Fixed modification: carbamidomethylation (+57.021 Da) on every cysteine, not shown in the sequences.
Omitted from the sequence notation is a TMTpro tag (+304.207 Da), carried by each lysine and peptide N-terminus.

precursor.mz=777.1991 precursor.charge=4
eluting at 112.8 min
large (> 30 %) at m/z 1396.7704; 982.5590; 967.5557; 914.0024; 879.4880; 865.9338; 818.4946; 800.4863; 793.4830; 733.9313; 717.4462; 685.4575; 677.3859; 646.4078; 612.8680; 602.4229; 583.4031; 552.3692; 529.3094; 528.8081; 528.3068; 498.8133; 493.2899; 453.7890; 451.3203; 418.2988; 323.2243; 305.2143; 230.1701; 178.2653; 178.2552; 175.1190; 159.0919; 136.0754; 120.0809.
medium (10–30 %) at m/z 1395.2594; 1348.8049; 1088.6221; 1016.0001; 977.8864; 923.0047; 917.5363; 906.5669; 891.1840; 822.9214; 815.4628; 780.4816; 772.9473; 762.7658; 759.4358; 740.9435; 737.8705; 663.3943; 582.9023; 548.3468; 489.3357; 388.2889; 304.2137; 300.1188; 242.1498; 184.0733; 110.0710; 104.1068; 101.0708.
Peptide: MKQVEELYQSLLELGEKR - 0.99
Modifications: only the fixed ones | Theoretical neutral mass: 3104.7725 Da | Precursor error: -1.7 ppm | Explained intensity: 31% | Cleavages seen: 12 of 17 | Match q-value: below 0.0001 | Species: Mus musculus | Neutral mass: 3104.767 Da | Residues whose order the peaks leave open: M1-Q3, L11-E13, G15-E16
What each peak is: Imm-Q = 101.0708, Imm-Y = 136.0754, y1 = 175.1190, y2(2+) = 304.2137, tag ion = 305.2143, y5(2+) = 453.7890, b3(2+) = 498.8133, b4(2+) = 548.3468, b5(2+) = 612.8680, b6(2+) = 677.3859, b7(2+) = 733.9313, precursor-17(4+) = 772.9473, y4 = 793.4830, b8(2+) = 815.4628, b9(2+) = 879.4880, y5 = 906.5669, b10-18(2+) = 914.0024, b10(2+) = 923.0047, b17(3+) = 977.8864, y9 = 1348.8049
Probably co-isolated: ALLDTLQLGPDALTVHLIHEVTK [z=4] - y1 = 451.3203, b2 = 489.3357, y2 = 552.3692, b3 = 602.4229, b4 = 717.4462, y4 = 780.4816, b5 = 818.4946, y5 = 917.5363

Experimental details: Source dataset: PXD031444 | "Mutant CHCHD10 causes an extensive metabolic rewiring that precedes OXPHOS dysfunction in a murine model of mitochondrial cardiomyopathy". Species of origin: Mus musculus. Sample details: material: heart. Digest: trypsin. Instrument: Orbitrap Fusion Lumos (fragmentation by HCD).